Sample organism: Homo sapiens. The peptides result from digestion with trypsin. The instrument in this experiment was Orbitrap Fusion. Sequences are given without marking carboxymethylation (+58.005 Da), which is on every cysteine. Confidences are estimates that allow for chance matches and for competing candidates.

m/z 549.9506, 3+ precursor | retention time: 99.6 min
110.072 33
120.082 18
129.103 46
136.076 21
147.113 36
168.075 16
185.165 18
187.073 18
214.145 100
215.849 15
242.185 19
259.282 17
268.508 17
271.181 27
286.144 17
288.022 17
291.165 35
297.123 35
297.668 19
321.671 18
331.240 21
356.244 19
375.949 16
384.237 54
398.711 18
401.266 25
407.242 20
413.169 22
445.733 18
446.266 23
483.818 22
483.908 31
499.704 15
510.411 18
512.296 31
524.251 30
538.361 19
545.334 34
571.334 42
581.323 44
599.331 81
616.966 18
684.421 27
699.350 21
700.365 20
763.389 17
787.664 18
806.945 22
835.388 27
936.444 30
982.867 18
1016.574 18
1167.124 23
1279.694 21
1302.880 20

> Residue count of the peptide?
Peptide length = 14 residues.

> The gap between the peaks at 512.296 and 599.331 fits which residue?
The step is 87.035; serine (S) has residue mass 87.032 and matches it.

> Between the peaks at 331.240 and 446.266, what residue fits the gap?
The peaks are 115.026 apart, matching aspartate (D) with residue mass 115.027.

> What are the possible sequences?
RQVQSLTCEVDALK
How sure: confident
Alternatives: none

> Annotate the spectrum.
y1: 147.11
y3: 331.24
y4: 446.27
y5: 545.33
y7: 835.39
y8: 936.44
b3: 384.24
b4: 512.30
b5: 599.33
b7++: 407.24
y1-H2O: 129.10
b5-H2O: 581.32
b5-H2O++: 291.17
a3: 356.24
a5: 571.33
int VDA: 286.14

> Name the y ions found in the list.
y1, y3, y4, y5, y7 and y8.

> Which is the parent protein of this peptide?
Vimentin (VIM, P08670), residues 321 to 334.

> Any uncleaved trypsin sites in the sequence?
Total missed: 1 (after R1).

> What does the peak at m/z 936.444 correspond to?
The identity of the m/z 936.444 peak is y8: the last 8 residues (TCEVDALK), charge 1+.